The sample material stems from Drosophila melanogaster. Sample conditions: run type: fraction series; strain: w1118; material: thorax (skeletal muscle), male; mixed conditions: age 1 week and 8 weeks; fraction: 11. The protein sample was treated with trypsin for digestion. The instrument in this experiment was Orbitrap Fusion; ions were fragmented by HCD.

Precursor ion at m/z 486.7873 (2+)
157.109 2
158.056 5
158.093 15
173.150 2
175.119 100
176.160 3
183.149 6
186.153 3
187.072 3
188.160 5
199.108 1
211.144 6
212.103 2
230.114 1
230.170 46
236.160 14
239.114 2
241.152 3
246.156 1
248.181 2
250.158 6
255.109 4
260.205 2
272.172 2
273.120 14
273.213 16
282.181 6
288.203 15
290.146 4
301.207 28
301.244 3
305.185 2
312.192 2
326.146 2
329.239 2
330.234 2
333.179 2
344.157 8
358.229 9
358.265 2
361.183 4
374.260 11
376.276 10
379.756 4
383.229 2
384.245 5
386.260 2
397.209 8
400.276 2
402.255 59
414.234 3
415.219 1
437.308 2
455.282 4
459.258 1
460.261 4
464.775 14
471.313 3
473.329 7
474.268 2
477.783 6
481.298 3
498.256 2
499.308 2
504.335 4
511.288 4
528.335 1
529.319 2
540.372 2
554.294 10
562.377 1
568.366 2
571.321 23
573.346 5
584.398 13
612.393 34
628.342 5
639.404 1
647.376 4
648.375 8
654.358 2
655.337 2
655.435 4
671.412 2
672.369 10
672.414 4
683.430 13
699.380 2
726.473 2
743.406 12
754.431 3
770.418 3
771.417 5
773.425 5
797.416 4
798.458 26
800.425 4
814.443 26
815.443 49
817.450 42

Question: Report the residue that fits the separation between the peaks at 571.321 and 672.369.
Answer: It works out to 101.048, which fits threonine (T) (residue mass 101.048).

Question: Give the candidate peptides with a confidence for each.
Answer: (tmt)-ATPLADR
Estimated confidence: 99%
Alternatives: none

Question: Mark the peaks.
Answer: {"y1-18": 157.11, "y1-17": 158.09, "y1": 175.12, "internal-PL-28": 183.15, "internal-AD": 187.07, "internal-TP": 199.11, "internal-PL": 211.14, "tag ion": 230.17, "y2-17": 273.12, "a1": 273.21, "internal-PLA": 282.18, "y2": 290.15, "b1": 301.21, "internal-TPL": 312.19, "y3-17": 344.16, "y3": 361.18, "a2": 374.26, "internal-TPLA": 383.23, "b2-18": 384.25, "internal-PLAD": 397.21, "b2": 402.26, "a3": 471.31, "y4": 474.27, "parent-18^2+": 477.78, "b3-18": 481.30, "b3": 499.31, "y5-17": 554.29, "y5": 571.32, "a4": 584.40, "b4": 612.39, "y6-18": 654.36, "y6-17": 655.34, "a5": 655.44, "y6": 672.37, "b5": 683.43, "b6": 798.46}

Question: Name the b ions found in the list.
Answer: b1, b2, b3, b4, b5 and b6.

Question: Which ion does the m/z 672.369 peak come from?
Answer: Identity of m/z 672.369: y6 - the last 6 residues (TPLADR), charge 1+.

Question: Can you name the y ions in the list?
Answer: y1, y2, y3, y4, y5 and y6.